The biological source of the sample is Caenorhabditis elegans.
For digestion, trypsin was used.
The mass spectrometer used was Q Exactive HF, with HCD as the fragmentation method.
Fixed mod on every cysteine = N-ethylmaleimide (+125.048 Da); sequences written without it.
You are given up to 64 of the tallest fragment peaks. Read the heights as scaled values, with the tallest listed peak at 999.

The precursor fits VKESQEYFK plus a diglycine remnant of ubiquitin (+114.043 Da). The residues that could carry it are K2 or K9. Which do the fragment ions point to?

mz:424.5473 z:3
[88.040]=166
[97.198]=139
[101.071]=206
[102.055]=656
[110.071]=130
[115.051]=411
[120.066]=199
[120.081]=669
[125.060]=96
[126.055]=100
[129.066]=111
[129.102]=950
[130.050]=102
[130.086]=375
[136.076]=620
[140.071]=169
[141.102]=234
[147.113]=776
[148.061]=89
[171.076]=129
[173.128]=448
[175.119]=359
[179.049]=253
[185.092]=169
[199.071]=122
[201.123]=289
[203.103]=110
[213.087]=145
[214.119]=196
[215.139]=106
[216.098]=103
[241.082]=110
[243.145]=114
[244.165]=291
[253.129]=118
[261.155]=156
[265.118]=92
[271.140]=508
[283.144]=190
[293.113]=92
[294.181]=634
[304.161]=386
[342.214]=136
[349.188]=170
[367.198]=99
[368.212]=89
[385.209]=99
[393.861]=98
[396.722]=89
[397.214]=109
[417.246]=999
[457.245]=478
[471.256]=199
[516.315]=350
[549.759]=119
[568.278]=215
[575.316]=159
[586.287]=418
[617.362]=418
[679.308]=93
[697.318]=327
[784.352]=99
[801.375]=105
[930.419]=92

Agreement with y1 at 147.113, y2 at 294.181 and y3 at 457.245 is found for K2 but not for K9. Site: K2. Peptide: VK[+114.0429]ESQEYFK.

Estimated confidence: firm
Labelled peaks:
y1 +K 147.11
y2 +F 294.18
y3 +Y 457.25
y4 +E 586.29
y6 +SQ 801.38
y7 +E 930.42
b2 +VK[+114.0429] 342.21
b3 +E 471.26
y1-H2O 129.10
y1-NH3 130.09
y4-H2O 568.28
y5-NH3 697.32
y6-NH3 784.35
imm Q 101.07
imm E 102.06
imm F 120.08
imm Y 136.08